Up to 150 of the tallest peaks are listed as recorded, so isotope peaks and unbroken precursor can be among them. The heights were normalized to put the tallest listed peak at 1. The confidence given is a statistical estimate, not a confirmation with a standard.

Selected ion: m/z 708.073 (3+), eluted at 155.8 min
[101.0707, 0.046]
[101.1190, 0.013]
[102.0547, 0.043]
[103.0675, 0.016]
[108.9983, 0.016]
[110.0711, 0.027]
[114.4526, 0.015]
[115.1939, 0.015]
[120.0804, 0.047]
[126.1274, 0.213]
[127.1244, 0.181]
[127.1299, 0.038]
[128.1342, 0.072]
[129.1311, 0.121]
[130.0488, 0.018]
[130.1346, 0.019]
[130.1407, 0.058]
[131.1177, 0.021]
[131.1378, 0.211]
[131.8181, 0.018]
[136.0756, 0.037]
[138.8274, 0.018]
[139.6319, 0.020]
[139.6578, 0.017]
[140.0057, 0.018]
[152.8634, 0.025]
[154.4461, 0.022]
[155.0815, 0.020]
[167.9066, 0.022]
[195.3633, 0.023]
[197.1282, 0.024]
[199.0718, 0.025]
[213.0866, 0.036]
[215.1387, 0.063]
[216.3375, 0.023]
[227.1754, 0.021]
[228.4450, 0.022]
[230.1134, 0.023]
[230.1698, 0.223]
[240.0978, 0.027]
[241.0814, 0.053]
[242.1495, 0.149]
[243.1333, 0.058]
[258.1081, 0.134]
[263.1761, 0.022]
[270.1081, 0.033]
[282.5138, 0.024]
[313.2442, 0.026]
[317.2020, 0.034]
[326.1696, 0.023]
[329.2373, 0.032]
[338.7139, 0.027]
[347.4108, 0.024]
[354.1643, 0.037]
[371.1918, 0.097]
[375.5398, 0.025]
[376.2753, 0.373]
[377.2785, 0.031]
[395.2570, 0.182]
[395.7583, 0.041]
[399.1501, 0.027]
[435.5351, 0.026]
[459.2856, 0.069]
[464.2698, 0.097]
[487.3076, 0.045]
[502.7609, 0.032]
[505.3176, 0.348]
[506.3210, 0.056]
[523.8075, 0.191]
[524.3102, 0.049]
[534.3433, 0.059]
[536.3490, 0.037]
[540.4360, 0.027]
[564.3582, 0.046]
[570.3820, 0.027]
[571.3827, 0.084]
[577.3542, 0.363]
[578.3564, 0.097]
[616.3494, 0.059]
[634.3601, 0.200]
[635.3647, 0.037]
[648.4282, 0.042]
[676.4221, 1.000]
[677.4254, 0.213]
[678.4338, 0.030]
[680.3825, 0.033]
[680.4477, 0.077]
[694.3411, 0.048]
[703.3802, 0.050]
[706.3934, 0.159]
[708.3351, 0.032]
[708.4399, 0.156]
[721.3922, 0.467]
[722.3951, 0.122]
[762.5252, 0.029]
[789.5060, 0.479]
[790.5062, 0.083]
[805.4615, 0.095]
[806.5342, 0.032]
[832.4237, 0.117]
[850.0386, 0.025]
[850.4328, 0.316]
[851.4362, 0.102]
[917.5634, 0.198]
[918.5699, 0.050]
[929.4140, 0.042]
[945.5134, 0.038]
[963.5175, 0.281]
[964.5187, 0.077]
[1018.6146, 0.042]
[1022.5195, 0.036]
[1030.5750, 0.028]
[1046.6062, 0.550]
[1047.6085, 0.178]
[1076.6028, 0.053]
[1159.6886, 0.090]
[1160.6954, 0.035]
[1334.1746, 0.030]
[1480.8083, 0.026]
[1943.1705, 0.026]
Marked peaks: 101.0707 imm. Q, 102.0547 imm. E, 120.0804 imm. F, 126.1274 reporter ion, 127.1244 reporter ion, 127.1299 reporter ion, 128.1342 reporter ion, 129.1311 reporter ion, 130.1346 reporter ion, 130.1407 reporter ion, 131.1378 reporter ion, 215.1387 internal-EI-CO, 227.1754 internal-IL, 230.1134 internal-QE-CO, 230.1698 tag ion, 240.0978 internal-QE-H2O, 242.1495 internal-LQ, 243.1333 internal-EI, 258.1081 internal-QE, 317.2020 b1+, 371.1918 internal-LQE, 376.2753 y1+, 377.2785 y1+ isotope, 464.2698 b2+, 487.3076 y2-H2O+, 505.3176 y2+, 506.3210 y2+ isotope, 577.3542 b3+, 578.3564 b3+ isotope, 616.3494 y3-H2O+, 634.3601 y3+, 635.3647 y3+ isotope, 648.4282 a4+, 676.4221 b4+, 677.4254 b4+ isotope, 678.4338 b4+ 2nd isotope, 703.3802 y4-H2O+, 721.3922 y4+, 722.3951 y4+ isotope, 789.5060 b5+, 790.5062 b5+ isotope, 832.4237 y5-H2O+, 850.4328 y5+, 851.4362 y5+ isotope, 917.5634 b6+, 918.5699 b6+ isotope, 945.5134 y6-H2O+, 963.5175 y6+, 964.5187 y6+ isotope, 1018.6146 a7+, 1046.6062 b7+, 1047.6085 b7+ isotope, 1076.6028 y7+, 1159.6886 b8+, 1160.6954 b8+ isotope
Candidates: {"[TMT6plex]-SFLVLQEILESEEK[TMT6plex]": 0.99}
Molecular formula: C91[13C]8H162N18[15N]2O30 | Theoretical neutral mass: 2121.1975 Da | Share of listed intensity explained: 76% | Cleavages seen: 13 of 13 | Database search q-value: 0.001 | Protein's organism: Felis catus | Precursor neutral mass: 2121.197 Da | Residues whose order the peaks leave open: none

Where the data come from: Species: Felis catus. Protein digestion was performed with trypsin. Tandem mass spectra were obtained on Orbitrap Fusion Lumos.